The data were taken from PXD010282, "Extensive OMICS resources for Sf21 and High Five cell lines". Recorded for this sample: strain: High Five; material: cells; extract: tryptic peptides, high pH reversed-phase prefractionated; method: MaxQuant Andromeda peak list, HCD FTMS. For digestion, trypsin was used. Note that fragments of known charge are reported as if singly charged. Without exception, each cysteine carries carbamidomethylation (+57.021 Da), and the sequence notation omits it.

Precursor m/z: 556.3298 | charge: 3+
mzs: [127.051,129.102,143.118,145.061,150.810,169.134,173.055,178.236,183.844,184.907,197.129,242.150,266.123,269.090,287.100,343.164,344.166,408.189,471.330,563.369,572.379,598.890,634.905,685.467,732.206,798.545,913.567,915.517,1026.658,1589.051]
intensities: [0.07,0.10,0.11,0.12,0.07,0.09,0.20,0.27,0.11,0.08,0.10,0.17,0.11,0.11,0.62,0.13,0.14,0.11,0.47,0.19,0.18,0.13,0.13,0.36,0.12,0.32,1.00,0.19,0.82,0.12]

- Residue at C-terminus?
  Lysine, K.

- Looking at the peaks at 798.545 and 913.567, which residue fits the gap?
  With a residue mass of 115.027, aspartate (D) matches the gap of 115.022.

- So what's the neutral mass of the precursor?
  Applying (m/z − 1.00728) × 3 yields 1665.968 Da.

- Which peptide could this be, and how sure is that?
  DGNIAAVLDLLTPVKK
Match confidence: 99%
Competing matches: none found

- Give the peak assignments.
  471.330,y4
572.379,y5
685.467,y6
798.545,y7
913.567,y8
1026.658,y9
563.369,y10(2+)
598.890,y11(2+)
173.055,b2
287.100,b3
129.102,y1-H2O
269.090,b3-H2O
145.061,a2
169.134,internal PV-CO
197.129,internal PV
242.150,internal AAV